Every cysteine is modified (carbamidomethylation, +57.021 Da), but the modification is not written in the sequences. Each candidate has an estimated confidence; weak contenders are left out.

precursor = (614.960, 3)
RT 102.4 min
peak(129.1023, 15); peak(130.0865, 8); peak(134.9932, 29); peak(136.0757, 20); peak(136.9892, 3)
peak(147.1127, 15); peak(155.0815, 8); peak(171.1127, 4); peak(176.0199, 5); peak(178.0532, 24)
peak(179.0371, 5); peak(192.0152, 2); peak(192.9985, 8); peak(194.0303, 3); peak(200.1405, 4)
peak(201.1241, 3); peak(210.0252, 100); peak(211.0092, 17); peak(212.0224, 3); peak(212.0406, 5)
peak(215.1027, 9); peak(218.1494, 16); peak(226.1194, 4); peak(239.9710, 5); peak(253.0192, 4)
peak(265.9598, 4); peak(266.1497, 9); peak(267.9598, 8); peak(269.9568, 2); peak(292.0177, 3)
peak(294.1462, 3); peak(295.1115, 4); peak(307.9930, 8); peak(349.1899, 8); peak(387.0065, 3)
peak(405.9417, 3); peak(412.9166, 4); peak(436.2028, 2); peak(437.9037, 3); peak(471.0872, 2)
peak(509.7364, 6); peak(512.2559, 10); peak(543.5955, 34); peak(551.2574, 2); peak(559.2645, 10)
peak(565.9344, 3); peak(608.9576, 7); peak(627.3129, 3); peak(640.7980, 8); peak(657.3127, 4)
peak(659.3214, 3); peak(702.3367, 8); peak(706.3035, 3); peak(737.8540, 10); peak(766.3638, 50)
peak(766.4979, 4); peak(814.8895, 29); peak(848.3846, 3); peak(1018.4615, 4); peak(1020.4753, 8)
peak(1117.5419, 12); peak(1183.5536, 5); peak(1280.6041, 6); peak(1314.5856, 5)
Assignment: [+42.0106]-ATPGASSARDEFVYMAK
P(correct): 99%
Next best: none in contention
Calculated mass: 1841.8618 Da | Share of listed intensity explained: 42% | Bonds covered: 8 of 16 | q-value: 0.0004 | Precursor neutral mass: 1841.858 Da | Order not fixed by the main ion series: A1-T2, S6-V13
Explained peaks:
peak(129.1023, 15) [y1-H2O]; peak(130.0865, 8) [y1-NH3]; peak(134.9932, 29) [unknown]; peak(136.0757, 20) [Y immonium]; peak(136.9892, 3) [unknown]
peak(147.1127, 15) [y1]; peak(155.0815, 8) [unknown]; peak(171.1127, 4) [unknown]; peak(176.0199, 5) [unknown]; peak(178.0532, 24) [unknown]
peak(179.0371, 5) [unknown]; peak(192.0152, 2) [unknown]; peak(192.9985, 8) [unknown]; peak(194.0303, 3) [unknown]; peak(200.1405, 4) [y2-H2O]
peak(201.1241, 3) [y2-NH3]; peak(210.0252, 100) [unknown]; peak(211.0092, 17) [unknown]; peak(212.0224, 3) [unknown]; peak(212.0406, 5) [unknown]
peak(215.1027, 9) [b2]; peak(218.1494, 16) [y2]; peak(226.1194, 4) [int PGA]; peak(239.9710, 5) [unknown]; peak(253.0192, 4) [unknown]
peak(265.9598, 4) [unknown]; peak(266.1497, 9) [unknown]; peak(267.9598, 8) [unknown]; peak(269.9568, 2) [unknown]; peak(292.0177, 3) [unknown]
peak(294.1462, 3) [b3-H2O]; peak(295.1115, 4) [unknown]; peak(307.9930, 8) [unknown]; peak(349.1899, 8) [y3]; peak(387.0065, 3) [unknown]
peak(405.9417, 3) [unknown]; peak(412.9166, 4) [unknown]; peak(436.2028, 2) [unknown]; peak(437.9037, 3) [unknown]; peak(471.0872, 2) [unknown]
peak(509.7364, 6) [unknown]; peak(512.2559, 10) [y4]; peak(543.5955, 34) [y15+++]; peak(551.2574, 2) [unknown]; peak(559.2645, 10) [unknown]
peak(565.9344, 3) [unknown]; peak(608.9576, 7) [precursor-H2O+++]; peak(627.3129, 3) [unknown]; peak(640.7980, 8) [unknown]; peak(657.3127, 4) [b13-H2O++]
peak(659.3214, 3) [unknown]; peak(702.3367, 8) [y12++]; peak(706.3035, 3) [unknown]; peak(737.8540, 10) [y13++]; peak(766.3638, 50) [y14++]
peak(766.4979, 4) [unknown]; peak(814.8895, 29) [y15++]; peak(848.3846, 3) [unknown]; peak(1018.4615, 4) [unknown]; peak(1020.4753, 8) [unknown]
peak(1117.5419, 12) [unknown]; peak(1183.5536, 5) [unknown]; peak(1280.6041, 6) [unknown]; peak(1314.5856, 5) [b13-NH3]

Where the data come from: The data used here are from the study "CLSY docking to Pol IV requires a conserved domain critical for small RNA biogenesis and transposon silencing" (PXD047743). The sample originates from Arabidopsis thaliana. Immunoprecipitation and mass spectrometry of Pol IV complexes from Arabidopsis flowers. NRPD1-3xFLAG variants (wild type, CYC to AAA, YPMF to AAAA) were expressed in nrpd1-3 mutants to test association with CLSY proteins. Non-transgenic wild type controls were used for CLSY IPs. The proteins had been digested by trypsin. The instrument in this experiment was Q Exactive.